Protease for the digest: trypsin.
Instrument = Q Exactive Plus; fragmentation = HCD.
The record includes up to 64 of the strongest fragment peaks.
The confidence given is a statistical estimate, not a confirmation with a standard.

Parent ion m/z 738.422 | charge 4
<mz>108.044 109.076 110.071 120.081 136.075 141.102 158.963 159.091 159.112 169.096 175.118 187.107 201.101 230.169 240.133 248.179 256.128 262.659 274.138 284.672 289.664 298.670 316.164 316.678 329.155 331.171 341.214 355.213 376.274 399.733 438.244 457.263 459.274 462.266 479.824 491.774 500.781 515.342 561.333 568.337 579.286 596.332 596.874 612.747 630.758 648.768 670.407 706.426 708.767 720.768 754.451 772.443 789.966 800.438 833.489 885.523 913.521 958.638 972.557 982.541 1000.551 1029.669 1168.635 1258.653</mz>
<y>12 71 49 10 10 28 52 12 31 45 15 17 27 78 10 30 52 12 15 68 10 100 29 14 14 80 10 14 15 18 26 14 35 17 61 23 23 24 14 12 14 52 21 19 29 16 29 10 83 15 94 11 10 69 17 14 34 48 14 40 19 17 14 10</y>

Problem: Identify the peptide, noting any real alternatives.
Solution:
* [Acetyl]-AAPRPPPAISVSVSAPAFYAPQK[TMT6plex]K[TMT6plex] (confidence 0.99)

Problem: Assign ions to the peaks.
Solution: y1 +K[TMT6plex] 376.274 | y4 +PQK[TMT6plex] 958.638 | y4++ 479.824 | y5 +A 1029.669 | y5++ 515.342 | y6++ +Y 596.874 | y7++ +F 670.407 | y9++ +PA 754.451 | y10++ +A 789.966 | y11++ +S 833.489 | b4 438.244 | b6++ +PP 316.678 | b8 +PA 800.438 | b9 +I 913.521 | b9++ 457.263 | b10 +S 1000.551 | b10++ 500.781 | b10-H2O 982.541 | b10-H2O++ 491.774 | b12-H2O 1168.635 | a8 772.443 | a9 885.523 | a10 972.557 | int APA 240.133 | int SAP 256.128 | int SVS 274.138 | int PAF 316.164 | immonium F 120.081 | immonium Y 136.075 | whole tag 230.169

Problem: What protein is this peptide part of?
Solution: Zyxin (Zyx, Q62523), residues 2 to 25.